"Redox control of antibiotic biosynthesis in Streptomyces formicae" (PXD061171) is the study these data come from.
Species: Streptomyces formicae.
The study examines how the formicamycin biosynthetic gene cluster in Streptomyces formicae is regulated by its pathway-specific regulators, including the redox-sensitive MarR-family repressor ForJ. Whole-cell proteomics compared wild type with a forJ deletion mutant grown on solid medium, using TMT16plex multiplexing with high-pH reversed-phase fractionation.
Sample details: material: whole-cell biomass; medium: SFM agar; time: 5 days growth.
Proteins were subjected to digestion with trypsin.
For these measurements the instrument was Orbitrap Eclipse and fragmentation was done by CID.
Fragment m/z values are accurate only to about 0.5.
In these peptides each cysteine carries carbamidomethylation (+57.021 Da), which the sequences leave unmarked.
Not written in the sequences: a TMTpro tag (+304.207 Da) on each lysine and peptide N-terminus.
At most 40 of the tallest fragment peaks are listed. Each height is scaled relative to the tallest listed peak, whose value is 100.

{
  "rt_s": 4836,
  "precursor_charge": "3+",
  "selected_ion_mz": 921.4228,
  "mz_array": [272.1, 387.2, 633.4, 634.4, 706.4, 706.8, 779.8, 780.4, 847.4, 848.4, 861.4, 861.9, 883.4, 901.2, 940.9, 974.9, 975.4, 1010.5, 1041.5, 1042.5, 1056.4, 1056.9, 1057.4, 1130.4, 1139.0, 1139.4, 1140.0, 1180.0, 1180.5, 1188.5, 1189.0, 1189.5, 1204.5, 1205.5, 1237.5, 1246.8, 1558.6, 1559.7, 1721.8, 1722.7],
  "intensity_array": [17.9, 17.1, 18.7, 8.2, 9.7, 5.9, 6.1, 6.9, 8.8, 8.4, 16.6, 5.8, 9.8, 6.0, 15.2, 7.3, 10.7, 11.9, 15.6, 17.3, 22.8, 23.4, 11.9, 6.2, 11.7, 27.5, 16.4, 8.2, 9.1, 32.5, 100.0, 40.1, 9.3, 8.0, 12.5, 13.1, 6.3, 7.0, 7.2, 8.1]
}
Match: VGQEEYGDNDFYGTSYFVDPR (prob. 0.99)
Formula: C118[13C]7H173N27[15N]2O42
Calculated mass: 2761.2468 Da
Error: -0.1 ppm
Bond coverage: 11 of 20
Neutral mass: 2761.247 Da
Annotation: 272.1 is y2; 387.2 is y3; 633.4 is y5; 634.4 is y5 isotope; 706.4 is b10²⁺; 779.8 is b11²⁺; 847.4 is b5; 861.4 is b12²⁺; 883.4 is y7; 940.9 is b14²⁺; 974.9 is b15-H2O²⁺; 1010.5 is b6; 1041.5 is y9; 1056.4 is b16-H2O²⁺; 1139.4 is b17²⁺; 1180.0 is y20²⁺; 1189.0 is b18²⁺; 1204.5 is y10; 1205.5 is y10 isotope; 1237.5 is b19-H2O²⁺ or b19-NH3²⁺; 1558.6 is b11; 1559.7 is b11 isotope; 1721.8 is b12; 1722.7 is b12 isotope